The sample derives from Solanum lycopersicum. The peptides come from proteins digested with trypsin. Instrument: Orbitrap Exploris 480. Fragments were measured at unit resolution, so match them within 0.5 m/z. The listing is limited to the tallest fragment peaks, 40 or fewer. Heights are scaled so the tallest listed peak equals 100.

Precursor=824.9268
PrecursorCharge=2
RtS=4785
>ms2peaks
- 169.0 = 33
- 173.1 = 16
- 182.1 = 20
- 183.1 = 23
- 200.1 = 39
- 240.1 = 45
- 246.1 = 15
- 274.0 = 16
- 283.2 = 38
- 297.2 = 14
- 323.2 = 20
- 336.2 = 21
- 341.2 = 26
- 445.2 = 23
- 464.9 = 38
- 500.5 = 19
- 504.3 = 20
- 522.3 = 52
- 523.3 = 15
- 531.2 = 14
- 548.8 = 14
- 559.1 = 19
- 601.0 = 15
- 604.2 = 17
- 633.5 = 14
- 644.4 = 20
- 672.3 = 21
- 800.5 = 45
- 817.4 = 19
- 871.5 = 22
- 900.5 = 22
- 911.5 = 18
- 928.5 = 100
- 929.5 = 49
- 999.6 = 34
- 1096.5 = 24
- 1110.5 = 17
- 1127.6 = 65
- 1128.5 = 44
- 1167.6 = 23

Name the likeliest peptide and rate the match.
AQPPHLNLQQPAATY, probability 99%

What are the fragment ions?
1127.6 [b_10] | 522.3 [y_5] | 1128.5 [b_10 13C] | 200.1 [b_2] | 283.2 [y_2] | 999.6 [b_9] | 183.1 [b_2-NH3] | 871.5 [b_8] | 336.2 [y_3-H2O] | 182.1 [y_1 or b_2-H2O] | 644.4 [b_6] | 504.3 [y_5-H2O] | 500.5 [b_9^2] | 1110.5 [b_10-NH3] | 523.3 [y_5 13C] | 531.2 [b_5] | 297.2 [b_3]

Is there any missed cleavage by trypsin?
No.

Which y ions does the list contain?
y2 and y5.